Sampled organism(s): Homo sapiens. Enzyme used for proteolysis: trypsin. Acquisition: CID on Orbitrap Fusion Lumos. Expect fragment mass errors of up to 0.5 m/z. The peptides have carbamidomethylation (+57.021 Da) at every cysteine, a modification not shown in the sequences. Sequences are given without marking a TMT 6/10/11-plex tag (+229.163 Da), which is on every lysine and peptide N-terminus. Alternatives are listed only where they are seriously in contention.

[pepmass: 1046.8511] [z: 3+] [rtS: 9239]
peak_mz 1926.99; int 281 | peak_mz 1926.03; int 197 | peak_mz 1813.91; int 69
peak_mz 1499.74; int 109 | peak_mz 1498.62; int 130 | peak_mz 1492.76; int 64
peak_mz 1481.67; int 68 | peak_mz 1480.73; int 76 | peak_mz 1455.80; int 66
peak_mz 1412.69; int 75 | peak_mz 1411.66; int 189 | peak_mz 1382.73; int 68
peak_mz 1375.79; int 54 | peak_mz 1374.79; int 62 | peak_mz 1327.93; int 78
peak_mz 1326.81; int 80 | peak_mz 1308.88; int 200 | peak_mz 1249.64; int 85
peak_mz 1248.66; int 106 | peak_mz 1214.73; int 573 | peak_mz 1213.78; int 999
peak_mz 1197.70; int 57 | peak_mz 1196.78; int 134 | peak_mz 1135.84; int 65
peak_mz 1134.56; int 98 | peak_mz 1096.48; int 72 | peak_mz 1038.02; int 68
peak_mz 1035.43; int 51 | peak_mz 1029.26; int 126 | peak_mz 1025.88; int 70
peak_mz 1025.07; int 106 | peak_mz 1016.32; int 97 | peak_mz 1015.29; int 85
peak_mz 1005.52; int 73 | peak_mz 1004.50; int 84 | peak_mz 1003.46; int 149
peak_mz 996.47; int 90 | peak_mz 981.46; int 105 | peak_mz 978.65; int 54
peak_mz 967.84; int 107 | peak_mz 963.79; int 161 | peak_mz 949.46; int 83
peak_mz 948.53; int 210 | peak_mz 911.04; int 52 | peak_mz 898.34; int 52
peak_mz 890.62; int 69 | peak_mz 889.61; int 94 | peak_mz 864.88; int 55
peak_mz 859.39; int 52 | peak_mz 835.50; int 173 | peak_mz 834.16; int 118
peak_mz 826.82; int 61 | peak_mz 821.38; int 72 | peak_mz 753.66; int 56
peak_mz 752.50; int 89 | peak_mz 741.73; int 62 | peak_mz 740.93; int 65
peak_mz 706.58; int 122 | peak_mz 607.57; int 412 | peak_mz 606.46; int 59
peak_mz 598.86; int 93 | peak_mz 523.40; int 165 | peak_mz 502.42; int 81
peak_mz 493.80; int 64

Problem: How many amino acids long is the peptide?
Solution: It contains 23 residues.

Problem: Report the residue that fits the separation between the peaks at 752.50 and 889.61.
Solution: The distance between the peaks is 137.11, which fits the residue mass of histidine (H), 137.06.

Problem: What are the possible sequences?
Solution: CSETGALGENYSWQIPINHNDFK
Estimated confidence: 99%

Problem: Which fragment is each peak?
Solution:
502.42 y6++
523.40 y2+
606.46 b3+
607.57 y8++
706.58 b11++
740.93 b12-H2O++
752.50 y4+
753.66 y4+ isotope
821.38 y11++
834.16 b13-H2O++
835.50 b6+
864.88 y12++
889.61 y5+
890.62 y5+ isotope
948.53 b7+
949.46 b7+ isotope
963.79 b15++
1003.46 y6+ or y14++
1096.48 y16++
1134.56 b9+
1196.78 y8-NH3+
1197.70 y8-NH3+ isotope
1213.78 y8+
1214.73 y8+ isotope
1248.66 b10+
1249.64 b10+ isotope
1308.88 b21++ or y9-H2O+
1326.81 y9+
1327.93 y9+ isotope
1411.66 b11+
1412.69 b11+ isotope
1480.73 b12-H2O+
1498.62 b12+
1499.74 b12+ isotope
1926.03 b15+
1926.99 b15+ isotope

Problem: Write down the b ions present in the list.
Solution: b3, b6, b7, b9, b10, b11, b12 and b15.

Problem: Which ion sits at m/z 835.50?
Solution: It is b6+ at m/z 835.50: the first 6 residues (CSETGA), charge 1+.

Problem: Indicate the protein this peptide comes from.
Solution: Protein mono-ADP-ribosyltransferase PARP9 (PARP9, Q8IXQ6), residues 50 to 72.

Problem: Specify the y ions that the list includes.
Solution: y2, y4, y5, y6, y8, y9, y11, y12 and y16.